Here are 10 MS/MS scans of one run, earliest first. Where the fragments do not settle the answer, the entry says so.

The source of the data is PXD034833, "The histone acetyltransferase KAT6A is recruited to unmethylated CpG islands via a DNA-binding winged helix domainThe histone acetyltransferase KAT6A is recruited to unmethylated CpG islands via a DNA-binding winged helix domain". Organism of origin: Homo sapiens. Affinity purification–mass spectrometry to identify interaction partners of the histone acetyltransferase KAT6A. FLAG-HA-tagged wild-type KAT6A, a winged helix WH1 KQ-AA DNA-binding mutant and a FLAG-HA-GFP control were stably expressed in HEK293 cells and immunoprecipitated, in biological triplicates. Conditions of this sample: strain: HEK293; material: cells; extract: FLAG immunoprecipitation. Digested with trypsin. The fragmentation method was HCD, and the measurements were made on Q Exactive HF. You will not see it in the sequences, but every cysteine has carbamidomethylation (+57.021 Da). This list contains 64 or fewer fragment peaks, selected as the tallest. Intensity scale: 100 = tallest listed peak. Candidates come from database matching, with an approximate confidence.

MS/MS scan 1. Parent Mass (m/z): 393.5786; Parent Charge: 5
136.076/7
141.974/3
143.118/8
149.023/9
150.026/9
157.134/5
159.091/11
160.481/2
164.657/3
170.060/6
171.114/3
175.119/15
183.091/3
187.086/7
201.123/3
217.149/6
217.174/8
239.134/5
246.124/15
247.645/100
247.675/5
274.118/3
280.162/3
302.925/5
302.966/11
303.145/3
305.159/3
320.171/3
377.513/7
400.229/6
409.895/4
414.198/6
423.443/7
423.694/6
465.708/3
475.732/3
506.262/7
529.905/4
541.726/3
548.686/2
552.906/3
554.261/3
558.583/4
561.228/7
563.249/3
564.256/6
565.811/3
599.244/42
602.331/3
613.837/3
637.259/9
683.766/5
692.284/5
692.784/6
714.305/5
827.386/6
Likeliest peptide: SWSSRDDYSRDDYRR
Posterior probability: 0.90
Chemical formula: C81H118N28O30 | Intensity explained: 40% | Cleavages seen: 5 of 14 | Observed mass: 1962.857 Da | Residues the ladder does not order: S1-W2, S3-D7, Y8-D11, Y13-R14
Assignments:
136.076/7 (imm(Y))
141.974/3 (?)
143.118/8 (?)
149.023/9 (?)
150.026/9 (?)
157.134/5 (?)
159.091/11 (imm(W))
160.481/2 (?)
164.657/3 (?)
170.060/6 (?)
171.114/3 (?)
175.119/15 (y1)
183.091/3 (?)
187.086/7 (?)
201.123/3 (?)
217.149/6 (?)
217.174/8 (?)
239.134/5 (y3-NH3++)
246.124/15 (a2)
247.645/100 (y3++)
247.675/5 (?)
274.118/3 (b2)
280.162/3 (?)
302.925/5 (?)
302.966/11 (?)
303.145/3 (?)
305.159/3 (y4++)
320.171/3 (internal YR)
377.513/7 (y8+++)
400.229/6 (?)
409.895/4 (?)
414.198/6 (?)
423.443/7 (?)
423.694/6 (?)
465.708/3 (?)
475.732/3 (?)
506.262/7 (?)
529.905/4 (?)
541.726/3 (?)
548.686/2 (?)
552.906/3 (?)
554.261/3 (?)
558.583/4 (?)
561.228/7 (?)
563.249/3 (?)
564.256/6 (y13+++)
565.811/3 (?)
599.244/42 (?)
602.331/3 (?)
613.837/3 (?)
637.259/9 (?)
683.766/5 (?)
692.284/5 (?)
692.784/6 (?)
714.305/5 (?)
827.386/6 (?)

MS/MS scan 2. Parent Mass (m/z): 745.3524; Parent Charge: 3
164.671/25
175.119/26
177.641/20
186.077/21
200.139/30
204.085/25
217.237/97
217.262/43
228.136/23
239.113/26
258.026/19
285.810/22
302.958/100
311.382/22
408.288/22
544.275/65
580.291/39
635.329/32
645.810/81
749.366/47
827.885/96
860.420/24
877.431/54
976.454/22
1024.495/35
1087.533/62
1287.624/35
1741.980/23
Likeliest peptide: NLTHNPPSDFSFQNMNSKR
Posterior probability: 0.90
Chemical formula: C95H144N30O31S | Intensity explained: 38% | Cleavages seen: 8 of 18 | Observed mass: 2233.035 Da | Residues the ladder does not order: N1-L2, T3-N5, P6-D9, F10-S11, M15-K18
Assignments:
164.671/25 (?)
175.119/26 (y1)
177.641/20 (?)
186.077/21 (?)
200.139/30 (a2)
204.085/25 (?)
217.237/97 (?)
217.262/43 (?)
228.136/23 (b2)
239.113/26 (?)
258.026/19 (?)
285.810/22 (?)
302.958/100 (?)
311.382/22 (?)
408.288/22 (?)
544.275/65 (?)
580.291/39 (b5)
635.329/32 (y5)
645.810/81 (?)
749.366/47 (y6)
827.885/96 (y14++)
860.420/24 (y7-NH3)
877.431/54 (y7)
976.454/22 (b9)
1024.495/35 (y8)
1087.533/62 (?)
1287.624/35 (?)
1741.980/23 (?)

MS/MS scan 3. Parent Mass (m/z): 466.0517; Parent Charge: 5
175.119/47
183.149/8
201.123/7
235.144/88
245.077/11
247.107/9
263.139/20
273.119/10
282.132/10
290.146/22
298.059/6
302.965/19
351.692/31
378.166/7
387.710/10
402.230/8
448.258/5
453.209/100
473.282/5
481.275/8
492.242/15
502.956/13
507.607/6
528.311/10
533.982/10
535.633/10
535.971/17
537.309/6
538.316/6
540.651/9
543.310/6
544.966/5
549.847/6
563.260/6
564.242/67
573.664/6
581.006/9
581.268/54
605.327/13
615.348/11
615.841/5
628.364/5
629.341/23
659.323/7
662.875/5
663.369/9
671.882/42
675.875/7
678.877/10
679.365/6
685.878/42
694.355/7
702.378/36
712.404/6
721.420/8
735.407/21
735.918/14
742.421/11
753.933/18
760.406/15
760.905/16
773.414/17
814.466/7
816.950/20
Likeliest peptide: YVDEASKKEIKDILIQYDR
Posterior probability: 0.90
Chemical formula: C104H168N26O34 | Intensity explained: 47% | Cleavages seen: 8 of 18 | Observed mass: 2325.222 Da | Residues the ladder does not order: Y1-V2, E4-I13
Assignments:
175.119/47 (y1)
183.149/8 (?)
201.123/7 (?)
235.144/88 (a2)
245.077/11 (internal DE)
247.107/9 (?)
263.139/20 (b2)
273.119/10 (y2-NH3)
282.132/10 (y4-H2O++)
290.146/22 (y2)
298.059/6 (?)
302.965/19 (?)
351.692/31 (?)
378.166/7 (b3)
387.710/10 (?)
402.230/8 (?)
448.258/5 (?)
453.209/100 (y3)
473.282/5 (?)
481.275/8 (?)
492.242/15 (?)
502.956/13 (?)
507.607/6 (?)
528.311/10 (?)
533.982/10 (?)
535.633/10 (?)
535.971/17 (?)
537.309/6 (?)
538.316/6 (?)
540.651/9 (?)
543.310/6 (?)
544.966/5 (b14+++)
549.847/6 (?)
563.260/6 (y4-H2O)
564.242/67 (y4-NH3)
573.664/6 (?)
581.006/9 (?)
581.268/54 (y4)
605.327/13 (?)
615.348/11 (?)
615.841/5 (?)
628.364/5 (?)
629.341/23 (?)
659.323/7 (?)
662.875/5 (?)
663.369/9 (?)
671.882/42 (?)
675.875/7 (?)
678.877/10 (?)
679.365/6 (?)
685.878/42 (?)
694.355/7 (y5)
702.378/36 (?)
712.404/6 (?)
721.420/8 (?)
735.407/21 (?)
735.918/14 (?)
742.421/11 (?)
753.933/18 (?)
760.406/15 (b13++)
760.905/16 (b13++ isotope)
773.414/17 (?)
814.466/7 (?)
816.950/20 (b14++)

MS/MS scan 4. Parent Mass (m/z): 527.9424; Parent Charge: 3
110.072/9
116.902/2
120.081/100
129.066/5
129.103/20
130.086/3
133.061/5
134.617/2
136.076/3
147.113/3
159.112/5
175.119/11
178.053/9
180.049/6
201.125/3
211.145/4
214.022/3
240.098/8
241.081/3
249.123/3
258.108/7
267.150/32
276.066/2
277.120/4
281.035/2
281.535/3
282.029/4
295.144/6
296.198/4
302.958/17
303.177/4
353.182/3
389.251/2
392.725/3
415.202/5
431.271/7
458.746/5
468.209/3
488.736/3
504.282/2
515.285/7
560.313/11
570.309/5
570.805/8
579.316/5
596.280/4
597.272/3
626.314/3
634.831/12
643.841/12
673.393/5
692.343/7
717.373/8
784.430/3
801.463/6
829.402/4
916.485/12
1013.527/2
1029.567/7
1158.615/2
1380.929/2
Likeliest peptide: FFEQLDQIEKQR with an M+1 precursor
Posterior probability: 0.90
Chemical formula: C71H109N19O22 | Intensity explained: 63% | Cleavages seen: 11 of 11 | Observed mass: 1580.805 Da (M+1 peak) | Residues the ladder does not order: none
Assignments:
110.072/9 (?)
116.902/2 (?)
120.081/100 (imm(F))
129.066/5 (?)
129.103/20 (?)
130.086/3 (?)
133.061/5 (?)
134.617/2 (?)
136.076/3 (?)
147.113/3 (?)
159.112/5 (?)
175.119/11 (y1)
178.053/9 (?)
180.049/6 (?)
201.125/3 (?)
211.145/4 (?)
214.022/3 (?)
240.098/8 (internal EQ-H2O)
241.081/3 (?)
249.123/3 (internal FE-CO)
258.108/7 (internal EQ)
267.150/32 (a2)
276.066/2 (?)
277.120/4 (internal FE)
281.035/2 (?)
281.535/3 (?)
282.029/4 (?)
295.144/6 (b2)
296.198/4 (?)
302.958/17 (?)
303.177/4 (y2)
353.182/3 (?)
389.251/2 (?)
392.725/3 (?)
415.202/5 (?)
431.271/7 (y3)
458.746/5 (y7++)
468.209/3 (?)
488.736/3 (?)
504.282/2 (?)
515.285/7 (y8++)
560.313/11 (y4)
570.309/5 (y9-H2O++)
570.805/8 (y9-NH3++)
579.316/5 (y9++)
596.280/4 (?)
597.272/3 (?)
626.314/3 (?)
634.831/12 (y10-H2O++)
643.841/12 (y10++)
673.393/5 (y5)
692.343/7 (?)
717.373/8 (y11++)
784.430/3 (y6-NH3)
801.463/6 (y6)
829.402/4 (?)
916.485/12 (y7)
1013.527/2 (?)
1029.567/7 (y8)
1158.615/2 (?)
1380.929/2 (?)

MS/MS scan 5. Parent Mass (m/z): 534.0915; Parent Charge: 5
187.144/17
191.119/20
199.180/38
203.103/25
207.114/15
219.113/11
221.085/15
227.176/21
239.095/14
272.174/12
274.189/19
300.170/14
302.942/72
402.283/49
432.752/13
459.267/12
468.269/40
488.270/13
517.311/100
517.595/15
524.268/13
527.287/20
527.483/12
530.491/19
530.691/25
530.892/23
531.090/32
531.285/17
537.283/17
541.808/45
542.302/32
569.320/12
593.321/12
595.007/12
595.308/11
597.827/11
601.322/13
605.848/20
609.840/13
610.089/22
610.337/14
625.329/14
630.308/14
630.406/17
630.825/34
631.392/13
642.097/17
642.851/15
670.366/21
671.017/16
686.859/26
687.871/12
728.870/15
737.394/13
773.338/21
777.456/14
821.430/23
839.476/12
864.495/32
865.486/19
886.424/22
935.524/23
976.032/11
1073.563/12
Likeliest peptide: TQEREQIMVLNNKFASFIDKVR
Posterior probability: 0.90
Chemical formula: C117H192N34O35S | Intensity explained: 38% | Cleavages seen: 10 of 21 | Observed mass: 2665.421 Da | Residues the ladder does not order: T1-Q2, E3-N12, V21-R22
Assignments:
187.144/17 (?)
191.119/20 (?)
199.180/38 (?)
203.103/25 (?)
207.114/15 (?)
219.113/11 (?)
221.085/15 (?)
227.176/21 (?)
239.095/14 (?)
272.174/12 (?)
274.189/19 (y2)
300.170/14 (?)
302.942/72 (?)
402.283/49 (y3)
432.752/13 (y7++)
459.267/12 (y8-H2O++)
468.269/40 (y8++)
488.270/13 (y20^5)
517.311/100 (y4)
517.595/15 (?)
524.268/13 (?)
527.287/20 (?)
527.483/12 (?)
530.491/19 (precursor-H2O^5)
530.691/25 (precursor-NH3^5)
530.892/23 (precursor-NH3^5 isotope)
531.090/32 (precursor-NH3^5 2nd isotope)
531.285/17 (?)
537.283/17 (?)
541.808/45 (y9++)
542.302/32 (?)
569.320/12 (?)
593.321/12 (?)
595.007/12 (?)
595.308/11 (?)
597.827/11 (?)
601.322/13 (?)
605.848/20 (y10++)
609.840/13 (?)
610.089/22 (?)
610.337/14 (?)
625.329/14 (?)
630.308/14 (?)
630.406/17 (y5)
630.825/34 (?)
631.392/13 (?)
642.097/17 (?)
642.851/15 (?)
670.366/21 (?)
671.017/16 (?)
686.859/26 (?)
687.871/12 (?)
728.870/15 (b12++)
737.394/13 (?)
773.338/21 (?)
777.456/14 (y6)
821.430/23 (?)
839.476/12 (?)
864.495/32 (y7)
865.486/19 (?)
886.424/22 (?)
935.524/23 (y8)
976.032/11 (?)
1073.563/12 (?)

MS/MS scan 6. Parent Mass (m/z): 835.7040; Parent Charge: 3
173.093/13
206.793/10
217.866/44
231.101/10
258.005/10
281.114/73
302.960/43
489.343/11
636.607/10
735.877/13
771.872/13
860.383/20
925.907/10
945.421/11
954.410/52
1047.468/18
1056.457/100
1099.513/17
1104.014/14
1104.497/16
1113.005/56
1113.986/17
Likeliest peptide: KVEAKKEESEESDDDMGFGLFD
Posterior probability: 0.60
Not ruled out: none of these (confidence 0.40)
Observed mass: 2504.090 Da
Assignments:
173.093/13 (?)
206.793/10 (?)
217.866/44 (?)
231.101/10 (?)
258.005/10 (?)
281.114/73 (y2)
302.960/43 (?)
489.343/11 (?)
636.607/10 (?)
735.877/13 (?)
771.872/13 (?)
860.383/20 (b15++)
925.907/10 (b16++)
945.421/11 (b17-H2O++)
954.410/52 (b17++)
1047.468/18 (b19-H2O++)
1056.457/100 (b19++)
1099.513/17 (?)
1104.014/14 (?)
1104.497/16 (b20-NH3++)
1113.005/56 (b20++)
1113.986/17 (?)

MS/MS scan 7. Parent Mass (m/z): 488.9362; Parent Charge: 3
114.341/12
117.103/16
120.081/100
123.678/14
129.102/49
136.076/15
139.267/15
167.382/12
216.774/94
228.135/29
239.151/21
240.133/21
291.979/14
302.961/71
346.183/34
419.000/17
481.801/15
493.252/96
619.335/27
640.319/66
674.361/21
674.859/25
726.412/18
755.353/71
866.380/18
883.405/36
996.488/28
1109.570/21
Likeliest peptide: VQKLLQDFFNGR
Posterior probability: 0.99
Chemical formula: C67H105N19O18 | Intensity explained: 59% | Cleavages seen: 8 of 11 | Observed mass: 1463.787 Da | Residues the ladder does not order: V1-Q2, N10-R12
Assignments:
114.341/12 (?)
117.103/16 (?)
120.081/100 (imm(F))
123.678/14 (?)
129.102/49 (?)
136.076/15 (?)
139.267/15 (?)
167.382/12 (?)
216.774/94 (?)
228.135/29 (b2)
239.151/21 (?)
240.133/21 (?)
291.979/14 (?)
302.961/71 (?)
346.183/34 (y3)
419.000/17 (?)
481.801/15 (?)
493.252/96 (y4)
619.335/27 (y10++)
640.319/66 (y5)
674.361/21 (y11-H2O++)
674.859/25 (y11-NH3++)
726.412/18 (?)
755.353/71 (y6)
866.380/18 (y7-NH3)
883.405/36 (y7)
996.488/28 (y8)
1109.570/21 (y9)

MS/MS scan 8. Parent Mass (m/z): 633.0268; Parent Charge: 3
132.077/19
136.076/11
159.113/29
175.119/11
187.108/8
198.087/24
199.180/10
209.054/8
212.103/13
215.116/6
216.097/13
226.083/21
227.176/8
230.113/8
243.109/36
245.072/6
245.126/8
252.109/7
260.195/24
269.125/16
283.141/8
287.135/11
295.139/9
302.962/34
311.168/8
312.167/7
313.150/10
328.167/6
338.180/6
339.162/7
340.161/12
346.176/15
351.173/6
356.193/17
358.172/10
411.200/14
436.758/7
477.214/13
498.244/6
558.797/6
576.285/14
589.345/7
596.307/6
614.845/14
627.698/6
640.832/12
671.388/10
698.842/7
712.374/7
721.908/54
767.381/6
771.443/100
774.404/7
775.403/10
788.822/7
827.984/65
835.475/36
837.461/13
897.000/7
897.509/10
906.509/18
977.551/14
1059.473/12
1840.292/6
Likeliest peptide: NQIVTILQDRLNQVSR
Posterior probability: 0.90
Chemical formula: C80H141N27O26 | Intensity explained: 38% | Cleavages seen: 7 of 15 | Observed mass: 1896.059 Da | Residues the ladder does not order: N1-Q2, L7-D9, R10-S15
Assignments:
132.077/19 (?)
136.076/11 (?)
159.113/29 (?)
175.119/11 (y1)
187.108/8 (?)
198.087/24 (?)
199.180/10 (?)
209.054/8 (?)
212.103/13 (?)
215.116/6 (a2)
216.097/13 (?)
226.083/21 (b2-NH3)
227.176/8 (?)
230.113/8 (?)
243.109/36 (b2)
245.072/6 (?)
245.126/8 (y2-NH3)
252.109/7 (?)
260.195/24 (?)
269.125/16 (?)
283.141/8 (?)
287.135/11 (?)
295.139/9 (?)
302.962/34 (?)
311.168/8 (?)
312.167/7 (?)
313.150/10 (?)
328.167/6 (?)
338.180/6 (b3-H2O)
339.162/7 (b3-NH3)
340.161/12 (?)
346.176/15 (?)
351.173/6 (?)
356.193/17 (b3)
358.172/10 (?)
411.200/14 (?)
436.758/7 (y7++)
477.214/13 (?)
498.244/6 (?)
558.797/6 (?)
576.285/14 (?)
589.345/7 (?)
596.307/6 (?)
614.845/14 (y10++)
627.698/6 (?)
640.832/12 (?)
671.388/10 (y11++)
698.842/7 (?)
712.374/7 (?)
721.908/54 (y12++)
767.381/6 (?)
771.443/100 (y13++)
774.404/7 (?)
775.403/10 (?)
788.822/7 (?)
827.984/65 (y14++)
835.475/36 (?)
837.461/13 (?)
897.000/7 (?)
897.509/10 (?)
906.509/18 (?)
977.551/14 (?)
1059.473/12 (?)
1840.292/6 (?)

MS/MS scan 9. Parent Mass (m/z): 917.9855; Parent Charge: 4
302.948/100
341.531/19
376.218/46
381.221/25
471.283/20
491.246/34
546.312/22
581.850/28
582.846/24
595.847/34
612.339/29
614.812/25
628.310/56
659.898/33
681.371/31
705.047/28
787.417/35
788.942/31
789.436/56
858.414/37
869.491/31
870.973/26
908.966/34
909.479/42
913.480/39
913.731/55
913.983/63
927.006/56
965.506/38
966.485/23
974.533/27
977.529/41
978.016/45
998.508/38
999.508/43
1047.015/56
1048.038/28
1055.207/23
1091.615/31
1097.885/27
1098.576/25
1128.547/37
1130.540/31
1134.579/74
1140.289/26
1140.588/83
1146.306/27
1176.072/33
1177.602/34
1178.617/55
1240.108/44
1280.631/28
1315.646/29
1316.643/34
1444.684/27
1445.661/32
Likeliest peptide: HLQETKLQLVKEEYITSALESTEEKLHDAASK
Posterior probability: 0.90
Chemical formula: C160H262N42O56 | Intensity explained: 52% | Cleavages seen: 15 of 31 | Observed mass: 3667.913 Da | Residues the ladder does not order: H1-L9, S17-L19, T22-E23, K25-L26, A29-K32
Assignments:
302.948/100 (?)
341.531/19 (?)
376.218/46 (y4)
381.221/25 (?)
471.283/20 (?)
491.246/34 (y5)
546.312/22 (b9++)
581.850/28 (?)
582.846/24 (?)
595.847/34 (b10++)
612.339/29 (?)
614.812/25 (y11++)
628.310/56 (y6)
659.898/33 (b11++)
681.371/31 (?)
705.047/28 (?)
787.417/35 (?)
788.942/31 (b13++)
789.436/56 (?)
858.414/37 (y16++)
869.491/31 (y8)
870.973/26 (?)
908.966/34 (y17++)
909.479/42 (?)
913.480/39 (precursor-H2O++++)
913.731/55 (precursor-NH3++++)
913.983/63 (precursor-NH3++++ isotope)
927.006/56 (b15++)
965.506/38 (y18++)
966.485/23 (?)
974.533/27 (?)
977.529/41 (b16++)
978.016/45 (?)
998.508/38 (y9)
999.508/43 (y9 isotope)
1047.015/56 (y19++)
1048.038/28 (b18-NH3++)
1055.207/23 (?)
1091.615/31 (b9)
1097.885/27 (?)
1098.576/25 (b28+++)
1128.547/37 (?)
1130.540/31 (?)
1134.579/74 (?)
1140.289/26 (?)
1140.588/83 (?)
1146.306/27 (?)
1176.072/33 (y21++)
1177.602/34 (?)
1178.617/55 (?)
1240.108/44 (y22++)
1280.631/28 (y23-H2O++)
1315.646/29 (y12)
1316.643/34 (y12 isotope)
1444.684/27 (y13)
1445.661/32 (?)

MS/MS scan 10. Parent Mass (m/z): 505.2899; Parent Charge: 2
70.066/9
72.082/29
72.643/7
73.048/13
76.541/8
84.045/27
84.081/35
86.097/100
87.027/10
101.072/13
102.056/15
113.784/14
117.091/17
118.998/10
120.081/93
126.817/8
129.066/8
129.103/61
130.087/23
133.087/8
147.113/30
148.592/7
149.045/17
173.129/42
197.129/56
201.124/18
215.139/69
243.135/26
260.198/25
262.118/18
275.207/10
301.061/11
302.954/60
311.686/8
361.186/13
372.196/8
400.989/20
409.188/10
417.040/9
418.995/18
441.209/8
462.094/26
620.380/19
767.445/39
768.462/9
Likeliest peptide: EIFNFVLK
Posterior probability: 0.65
Not ruled out: none of these (confidence 0.35)
Observed mass: 1008.565 Da
Assignments:
70.066/9 (?)
72.082/29 (imm(V))
72.643/7 (?)
73.048/13 (?)
76.541/8 (?)
84.045/27 (imm(E-H2O))
84.081/35 (imm(K-NH3))
86.097/100 (imm(L/I))
87.027/10 (?)
101.072/13 (?)
102.056/15 (a1)
113.784/14 (?)
117.091/17 (?)
118.998/10 (?)
120.081/93 (imm(F))
126.817/8 (?)
129.066/8 (?)
129.103/61 (y1-H2O)
130.087/23 (y1-NH3)
133.087/8 (?)
147.113/30 (y1)
148.592/7 (?)
149.045/17 (?)
173.129/42 (?)
197.129/56 (?)
201.124/18 (?)
215.139/69 (a2)
243.135/26 (b2)
260.198/25 (y2)
262.118/18 (internal FN)
275.207/10 (?)
301.061/11 (?)
302.954/60 (?)
311.686/8 (?)
361.186/13 (internal NFV)
372.196/8 (b3-H2O)
400.989/20 (?)
409.188/10 (internal FNF)
417.040/9 (?)
418.995/18 (?)
441.209/8 (?)
462.094/26 (?)
620.380/19 (y5)
767.445/39 (y6)
768.462/9 (?)